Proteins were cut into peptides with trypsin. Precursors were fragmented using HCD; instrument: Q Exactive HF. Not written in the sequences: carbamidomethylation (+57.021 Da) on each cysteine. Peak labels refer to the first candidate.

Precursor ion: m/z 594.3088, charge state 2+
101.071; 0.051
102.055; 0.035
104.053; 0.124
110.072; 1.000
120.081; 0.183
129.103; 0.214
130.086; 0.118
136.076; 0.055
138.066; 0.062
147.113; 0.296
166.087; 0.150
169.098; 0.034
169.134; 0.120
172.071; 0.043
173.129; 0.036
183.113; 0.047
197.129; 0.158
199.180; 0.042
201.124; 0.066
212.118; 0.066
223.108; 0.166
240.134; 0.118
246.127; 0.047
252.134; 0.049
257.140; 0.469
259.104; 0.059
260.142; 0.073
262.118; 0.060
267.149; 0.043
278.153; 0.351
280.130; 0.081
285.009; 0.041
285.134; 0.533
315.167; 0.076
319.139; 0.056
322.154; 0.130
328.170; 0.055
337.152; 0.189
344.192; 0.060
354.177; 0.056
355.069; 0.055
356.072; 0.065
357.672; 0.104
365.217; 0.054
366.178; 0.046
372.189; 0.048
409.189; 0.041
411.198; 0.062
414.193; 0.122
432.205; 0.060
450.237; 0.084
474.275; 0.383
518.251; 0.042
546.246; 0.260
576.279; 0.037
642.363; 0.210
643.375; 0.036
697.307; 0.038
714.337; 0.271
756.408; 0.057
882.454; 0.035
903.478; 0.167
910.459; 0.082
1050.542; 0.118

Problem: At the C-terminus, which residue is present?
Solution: Residue: lysine (K).

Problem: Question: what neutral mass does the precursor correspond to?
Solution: Multiplying (m/z − 1.00728) by 2 gives a neutral mass of 1186.603 Da.

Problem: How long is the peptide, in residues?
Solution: Length: 10 residues.

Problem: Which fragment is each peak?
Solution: 104.053 M immonium | 110.072 H immonium | 120.081 F immonium | 129.103 y1-H2O+ | 130.086 y1-NH3+ | 147.113 y1+ | 169.098 internal PA | 169.134 internal PV-CO | 197.129 internal PV | 257.140 a2+ | 260.142 y2-H2O+ | 262.118 internal FN | 278.153 y2+ | 285.134 b2+ | 322.154 b5++ | 328.170 internal PVM | 357.672 b6++ | 365.217 internal PAPV | 409.189 internal FFN | 414.193 b3-H2O+ | 432.205 b3+ | 474.275 y4+ | 518.251 a4+ | 546.246 b4+ | 642.363 y6+ | 697.307 b6-NH3+ | 714.337 b6+ | 756.408 y7+ | 903.478 y8+ | 910.459 b8+ | 1050.542 y9+

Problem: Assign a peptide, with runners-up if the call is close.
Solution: HFFNPAPVMK
Chance of being right: 90%